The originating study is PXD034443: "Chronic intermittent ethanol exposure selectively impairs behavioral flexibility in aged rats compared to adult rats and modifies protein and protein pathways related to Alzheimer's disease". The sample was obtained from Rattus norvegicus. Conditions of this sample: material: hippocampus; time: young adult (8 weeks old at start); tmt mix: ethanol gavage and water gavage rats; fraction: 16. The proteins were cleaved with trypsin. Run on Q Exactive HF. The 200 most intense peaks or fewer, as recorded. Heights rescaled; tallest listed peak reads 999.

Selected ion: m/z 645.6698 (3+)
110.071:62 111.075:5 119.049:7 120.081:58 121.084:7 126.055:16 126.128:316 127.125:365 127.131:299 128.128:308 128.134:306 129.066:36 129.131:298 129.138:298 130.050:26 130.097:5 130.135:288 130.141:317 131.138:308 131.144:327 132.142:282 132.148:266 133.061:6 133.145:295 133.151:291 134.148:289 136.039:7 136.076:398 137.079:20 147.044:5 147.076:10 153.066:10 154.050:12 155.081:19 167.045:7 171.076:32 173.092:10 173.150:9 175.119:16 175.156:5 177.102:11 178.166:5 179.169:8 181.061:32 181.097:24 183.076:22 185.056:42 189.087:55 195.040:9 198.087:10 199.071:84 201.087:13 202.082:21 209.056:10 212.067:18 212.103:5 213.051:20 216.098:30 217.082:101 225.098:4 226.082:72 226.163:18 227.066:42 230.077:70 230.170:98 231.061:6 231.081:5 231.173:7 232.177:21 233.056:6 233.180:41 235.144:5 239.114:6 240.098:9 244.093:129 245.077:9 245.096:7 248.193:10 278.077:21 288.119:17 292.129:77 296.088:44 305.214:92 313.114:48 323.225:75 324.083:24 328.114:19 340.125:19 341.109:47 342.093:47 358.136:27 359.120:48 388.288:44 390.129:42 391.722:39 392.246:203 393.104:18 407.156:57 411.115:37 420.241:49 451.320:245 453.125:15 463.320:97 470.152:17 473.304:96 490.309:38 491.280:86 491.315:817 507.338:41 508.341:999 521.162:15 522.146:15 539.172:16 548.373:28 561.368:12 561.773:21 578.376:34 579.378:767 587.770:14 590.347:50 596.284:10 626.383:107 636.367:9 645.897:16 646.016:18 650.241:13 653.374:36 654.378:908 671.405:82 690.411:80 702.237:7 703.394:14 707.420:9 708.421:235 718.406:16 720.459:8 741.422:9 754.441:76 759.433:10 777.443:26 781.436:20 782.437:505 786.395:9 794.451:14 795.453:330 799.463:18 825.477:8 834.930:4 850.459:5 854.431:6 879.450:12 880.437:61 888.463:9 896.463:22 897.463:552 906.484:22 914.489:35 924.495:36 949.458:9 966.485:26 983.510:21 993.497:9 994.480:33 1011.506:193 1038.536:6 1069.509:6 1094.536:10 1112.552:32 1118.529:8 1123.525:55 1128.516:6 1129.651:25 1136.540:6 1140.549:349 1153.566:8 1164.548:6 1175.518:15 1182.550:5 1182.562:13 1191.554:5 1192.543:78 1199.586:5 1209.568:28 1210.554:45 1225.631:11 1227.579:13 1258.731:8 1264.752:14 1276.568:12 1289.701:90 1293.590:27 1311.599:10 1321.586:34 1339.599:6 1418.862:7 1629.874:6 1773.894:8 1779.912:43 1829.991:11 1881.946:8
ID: (+304.21)-SVYQDNESEAGK(+304.21)
Confidence in the match: 99%
Other contenders: -
Modifications: a TMTpro tag on the N-terminus and a TMTpro tag on K12
Elemental formula: C70[13C]14H133N17[15N]4O30
Monoisotopic mass: 1933.9878 Da
Precursor mass error: -0.1 ppm
Bonds covered: 11 of 11
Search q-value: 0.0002
Measured neutral mass: 1933.988 Da
Order not shown by the fragments: none
Explained peaks: 451.320 is y1, 226.163 is y1++, 508.341 is y2, 579.378 is y3, 708.421 is y4, 795.453 is y5, 924.495 is y6, 1038.536 is y7, 1153.566 is y8, 392.246 is b1, 491.315 is b2, 654.378 is b3, 782.437 is b4, 897.463 is b5, 1011.506 is b6, 1140.549 is b7, 1227.579 is b8, 561.368 is y3-H2O, 690.411 is y4-H2O, 777.443 is y5-H2O, 906.484 is y6-H2O, 1136.540 is y8-NH3, 473.304 is b2-H2O, 636.367 is b3-H2O, 879.450 is b5-H2O, 880.437 is b5-NH3, 993.497 is b6-H2O, 994.480 is b6-NH3, 1123.525 is b7-NH3, 1209.568 is b8-H2O, 1210.554 is b8-NH3, 1339.599 is b9-NH3, 463.320 is a2, 626.383 is a3, 754.441 is a4, 983.510 is a6, 1112.552 is a7, 1199.586 is a8, 129.066 is internal AG, 173.092 is internal EA-CO, 183.076 is internal EA-H2O, 189.087 is internal ES-CO, 199.071 is internal ES-H2O, 201.087 is internal EA, 202.082 is internal DN-CO, 216.098 is internal QD-CO, 217.082 is internal ES, 230.077 is internal DN, 244.093 is internal QD, 288.119 is internal SEA, 292.129 is internal YQ, 341.109 is internal DNE-H2O, 358.136 is internal QDN, 359.120 is internal DNE, 407.156 is internal YQD, 136.076 is imm Y, 305.214 is cleaved tag, 126.128 is reporter, 127.125 is reporter, 127.131 is reporter, 128.128 is reporter, 128.134 is reporter, 129.131 is reporter, 129.138 is reporter, 130.135 is reporter, 130.141 is reporter, 131.138 is reporter, 131.144 is reporter, 132.142 is reporter, 132.148 is reporter, 133.145 is reporter, 133.151 is reporter, 134.148 is reporter, 137.079 is imm Y isotope, 231.081 is internal DN isotope, 245.096 is internal QD isotope